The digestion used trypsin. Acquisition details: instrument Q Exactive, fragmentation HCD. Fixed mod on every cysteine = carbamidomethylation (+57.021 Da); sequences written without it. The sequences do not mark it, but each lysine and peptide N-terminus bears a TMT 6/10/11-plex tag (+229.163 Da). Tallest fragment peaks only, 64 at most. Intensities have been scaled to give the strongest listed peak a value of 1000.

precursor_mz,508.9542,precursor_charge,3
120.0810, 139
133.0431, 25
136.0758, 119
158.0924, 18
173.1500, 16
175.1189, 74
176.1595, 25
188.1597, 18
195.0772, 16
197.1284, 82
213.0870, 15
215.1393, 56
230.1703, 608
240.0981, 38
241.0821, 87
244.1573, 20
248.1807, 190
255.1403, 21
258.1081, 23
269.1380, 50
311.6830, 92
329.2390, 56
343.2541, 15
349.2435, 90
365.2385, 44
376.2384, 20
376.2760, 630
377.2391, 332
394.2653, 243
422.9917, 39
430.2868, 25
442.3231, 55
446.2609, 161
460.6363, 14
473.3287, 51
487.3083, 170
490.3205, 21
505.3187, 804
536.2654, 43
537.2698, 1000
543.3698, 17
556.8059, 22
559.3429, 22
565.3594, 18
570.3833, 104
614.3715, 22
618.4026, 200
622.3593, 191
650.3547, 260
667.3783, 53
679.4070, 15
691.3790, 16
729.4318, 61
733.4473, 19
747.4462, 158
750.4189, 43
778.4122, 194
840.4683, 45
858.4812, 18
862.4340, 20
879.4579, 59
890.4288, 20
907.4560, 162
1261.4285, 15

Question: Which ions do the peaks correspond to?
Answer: 376.2760 (y1); 505.3187 (y2); 618.4026 (y3); 747.4462 (y4); 377.2391 (b1); 537.2698 (b2); 650.3547 (b3); 778.4122 (b4); 907.4560 (b5); 487.3083 (y2-H2O); 244.1573 (y2-H2O^2); 729.4318 (y4-H2O); 858.4812 (y5-NH3); 890.4288 (b5-NH3); 349.2435 (a1); 622.3593 (a3); 750.4189 (a4); 879.4579 (a5); 240.0981 (internal QE-H2O); 258.1081 (internal QE); 120.0810 (imm. F); 133.0431 (imm. C(cam)); 230.1703 (intact tag)

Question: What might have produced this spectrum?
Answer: FCIQEIEK
Estimated confidence: 0.99